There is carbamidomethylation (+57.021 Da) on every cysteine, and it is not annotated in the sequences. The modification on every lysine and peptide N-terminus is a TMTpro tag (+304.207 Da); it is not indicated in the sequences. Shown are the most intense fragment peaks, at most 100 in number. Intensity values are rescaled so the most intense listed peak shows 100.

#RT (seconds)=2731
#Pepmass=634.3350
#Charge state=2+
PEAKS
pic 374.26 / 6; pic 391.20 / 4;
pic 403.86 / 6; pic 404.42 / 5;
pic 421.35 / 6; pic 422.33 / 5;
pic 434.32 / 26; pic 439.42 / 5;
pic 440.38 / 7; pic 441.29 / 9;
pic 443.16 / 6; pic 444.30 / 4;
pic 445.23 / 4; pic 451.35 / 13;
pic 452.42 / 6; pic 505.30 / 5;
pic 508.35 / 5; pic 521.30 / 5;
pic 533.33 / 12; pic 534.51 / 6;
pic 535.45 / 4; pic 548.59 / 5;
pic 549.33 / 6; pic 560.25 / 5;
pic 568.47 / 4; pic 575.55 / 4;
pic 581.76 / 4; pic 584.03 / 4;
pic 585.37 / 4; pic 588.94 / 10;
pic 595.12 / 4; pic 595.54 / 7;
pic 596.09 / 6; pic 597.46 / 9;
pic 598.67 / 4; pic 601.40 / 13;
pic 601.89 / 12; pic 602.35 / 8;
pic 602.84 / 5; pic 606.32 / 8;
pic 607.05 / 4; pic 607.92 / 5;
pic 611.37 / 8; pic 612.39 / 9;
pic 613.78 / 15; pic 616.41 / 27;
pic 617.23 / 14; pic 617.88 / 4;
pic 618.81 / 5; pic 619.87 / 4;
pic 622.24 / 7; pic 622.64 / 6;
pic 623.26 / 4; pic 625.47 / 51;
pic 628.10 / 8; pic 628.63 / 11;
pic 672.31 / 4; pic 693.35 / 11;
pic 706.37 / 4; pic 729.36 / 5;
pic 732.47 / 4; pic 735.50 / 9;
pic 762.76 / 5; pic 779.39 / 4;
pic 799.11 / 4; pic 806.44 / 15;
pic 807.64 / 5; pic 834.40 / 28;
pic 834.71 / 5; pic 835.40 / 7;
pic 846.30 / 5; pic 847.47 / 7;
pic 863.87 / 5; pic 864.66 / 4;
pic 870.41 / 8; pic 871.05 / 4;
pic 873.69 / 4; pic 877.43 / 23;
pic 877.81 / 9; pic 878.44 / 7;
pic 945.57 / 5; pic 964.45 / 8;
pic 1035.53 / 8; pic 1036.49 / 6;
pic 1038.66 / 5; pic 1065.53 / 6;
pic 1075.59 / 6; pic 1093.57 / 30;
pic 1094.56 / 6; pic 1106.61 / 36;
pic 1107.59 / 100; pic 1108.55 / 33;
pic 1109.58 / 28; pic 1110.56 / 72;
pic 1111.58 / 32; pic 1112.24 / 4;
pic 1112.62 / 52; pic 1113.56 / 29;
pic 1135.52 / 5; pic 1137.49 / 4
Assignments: 391.20 -> y3 +SER; 834.40 -> y7; 434.32 -> b1 +E; 533.33 -> b2 +V; 693.35 -> b3 +C; 806.44 -> b4 +L; 877.43 -> b5 +A; 964.45 -> b6 +S; 1093.57 -> b7 +E; 1075.59 -> b7-H2O; 505.30 -> a2; 625.47 -> precursor-H2O 2+; 807.64 -> b4 iso1; 1094.56 -> b7 iso1
Suggested sequence: EVCLASER - confident, 99%
Modified residues: only the fixed ones
Molecular formula: C46[13C]7H91N13[15N]2O18S
Theoretical neutral mass: 1266.6563 Da
Explained intensity: 21%
Protein: DNA mismatch repair protein Msh6 (MSH6, P52701)
Position in protein: 1335-1342
Species: Homo sapiens

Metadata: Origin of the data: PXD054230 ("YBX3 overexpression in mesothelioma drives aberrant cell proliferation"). The biological material was derived from Homo sapiens. Sample conditions: material: cultured cells; mixed conditions: mesothelioma patient-derived cell lines 7T, 8T, 13T and healthy primary control cells. The peptides come from proteins digested with trypsin. Recorded with CID fragmentation (instrument: Orbitrap Fusion Lumos). The fragment scans are low resolution (about ±0.5 m/z).